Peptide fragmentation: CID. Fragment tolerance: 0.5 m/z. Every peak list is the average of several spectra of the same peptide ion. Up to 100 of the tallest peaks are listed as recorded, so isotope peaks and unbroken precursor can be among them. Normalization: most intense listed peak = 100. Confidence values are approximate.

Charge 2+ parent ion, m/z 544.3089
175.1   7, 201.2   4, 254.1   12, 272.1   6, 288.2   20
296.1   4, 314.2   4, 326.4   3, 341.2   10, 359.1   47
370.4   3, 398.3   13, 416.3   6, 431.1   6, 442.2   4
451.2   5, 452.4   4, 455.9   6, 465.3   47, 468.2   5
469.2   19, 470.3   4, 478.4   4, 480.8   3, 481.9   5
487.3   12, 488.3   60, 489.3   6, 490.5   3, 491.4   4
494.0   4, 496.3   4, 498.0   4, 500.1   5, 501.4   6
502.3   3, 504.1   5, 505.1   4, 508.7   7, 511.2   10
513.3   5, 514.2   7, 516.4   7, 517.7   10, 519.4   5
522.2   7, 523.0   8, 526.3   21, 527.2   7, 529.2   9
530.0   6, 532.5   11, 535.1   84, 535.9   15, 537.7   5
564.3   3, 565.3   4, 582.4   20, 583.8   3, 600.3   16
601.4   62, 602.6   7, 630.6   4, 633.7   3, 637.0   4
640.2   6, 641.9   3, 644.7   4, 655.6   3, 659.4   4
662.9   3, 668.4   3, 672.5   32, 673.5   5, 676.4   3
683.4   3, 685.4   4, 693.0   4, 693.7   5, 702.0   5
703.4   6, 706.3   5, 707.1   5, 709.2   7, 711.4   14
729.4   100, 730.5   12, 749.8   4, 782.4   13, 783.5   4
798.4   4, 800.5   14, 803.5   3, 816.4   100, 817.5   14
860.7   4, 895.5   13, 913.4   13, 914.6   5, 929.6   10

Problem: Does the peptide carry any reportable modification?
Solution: No reportable modification.

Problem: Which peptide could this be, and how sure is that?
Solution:
  ASISGAIEALR (confidence 99%)

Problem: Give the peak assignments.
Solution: 175.1 [y1]; 254.1 [b3-H2O]; 272.1 [b3]; 288.2 [y2]; 341.2 [b4-H2O or y3-H2O]; 359.1 [b4 or y3]; 398.3 [b5-H2O]; 416.3 [b5]; 465.3 [y9++]; 469.2 [b6-H2O]; 487.3 [b6]; 488.3 [y4]; 489.3 [y4 isotope]; 535.1 [p-H2O++]; 582.4 [b7-H2O]; 600.3 [b7]; 601.4 [y5]; 602.6 [y5 isotope]; 672.5 [y6]; 673.5 [y6 isotope]; 711.4 [b8-H2O or y7-H2O]; 729.4 [y7]; 730.5 [y7 isotope]; 782.4 [b9-H2O]; 783.5 [b9-H2O isotope]; 798.4 [y8-H2O]; 800.5 [b9]; 816.4 [y8]; 817.5 [y8 isotope]; 895.5 [b10-H2O]; 913.4 [b10]; 914.6 [b10 isotope]; 929.6 [y9]

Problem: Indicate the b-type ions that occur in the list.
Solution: b3, b5, b6, b7, b9 and b10.

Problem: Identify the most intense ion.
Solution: m/z 816.4 is due to y8, that is, the last 8 residues (SGAIEALR), charge 1+.